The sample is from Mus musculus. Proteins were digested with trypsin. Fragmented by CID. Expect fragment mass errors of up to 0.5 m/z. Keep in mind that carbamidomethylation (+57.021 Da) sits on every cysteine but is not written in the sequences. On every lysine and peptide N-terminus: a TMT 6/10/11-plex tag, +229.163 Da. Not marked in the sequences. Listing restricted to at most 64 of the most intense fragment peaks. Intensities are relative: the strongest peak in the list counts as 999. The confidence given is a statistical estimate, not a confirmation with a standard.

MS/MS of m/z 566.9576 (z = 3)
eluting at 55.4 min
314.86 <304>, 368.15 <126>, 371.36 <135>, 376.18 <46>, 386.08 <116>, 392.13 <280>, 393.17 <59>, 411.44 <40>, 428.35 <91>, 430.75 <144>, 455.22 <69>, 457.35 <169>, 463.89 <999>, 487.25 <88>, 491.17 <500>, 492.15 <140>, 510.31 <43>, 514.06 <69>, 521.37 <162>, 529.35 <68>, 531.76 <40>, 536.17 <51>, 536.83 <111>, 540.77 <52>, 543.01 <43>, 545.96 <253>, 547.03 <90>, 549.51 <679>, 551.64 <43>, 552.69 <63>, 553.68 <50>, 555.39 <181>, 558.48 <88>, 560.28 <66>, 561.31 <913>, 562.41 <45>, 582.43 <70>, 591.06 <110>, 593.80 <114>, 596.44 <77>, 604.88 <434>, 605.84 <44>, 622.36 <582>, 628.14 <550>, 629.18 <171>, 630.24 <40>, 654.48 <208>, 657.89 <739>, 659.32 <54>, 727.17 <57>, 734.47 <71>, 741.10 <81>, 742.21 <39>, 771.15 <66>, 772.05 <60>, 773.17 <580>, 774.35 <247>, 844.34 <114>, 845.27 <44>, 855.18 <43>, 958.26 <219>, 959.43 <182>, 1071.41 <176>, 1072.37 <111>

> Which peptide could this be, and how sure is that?
WLEDANLHVCGR (prob. 99%)

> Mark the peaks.
y5^2 at 314.86, y6^2 at 371.36, y3 at 392.13, y3 M+1 at 393.17, y7^2 at 428.35, y8^2 at 463.89, y4 at 491.17, y4 M+1 at 492.15, y9^2 at 521.37, b2 at 529.35, b7^2 at 536.17, b8^2 at 604.88, y5 at 628.14, y5 M+1 at 629.18, b9^2 at 654.48, b10^2 at 734.47, y6 at 741.10, y6 M+1 at 742.21, b4 at 773.17, b4 M+1 at 774.35, b5 at 844.34, b5 M+1 at 845.27, y7 at 855.18, b6 at 958.26, b7 at 1071.41, b7 M+1 at 1072.37

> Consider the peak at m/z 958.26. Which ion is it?
Identity of m/z 958.26: b6 - the first 6 residues (WLEDAN), charge 1+.

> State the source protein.
Translocating chain-associated membrane protein 1-like 1 (Tram1l1, Q8QZR0), residues 321 to 332.

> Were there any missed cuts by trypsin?
No.

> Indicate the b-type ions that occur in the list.
b2, b4, b5, b6, b7, b8, b9 and b10.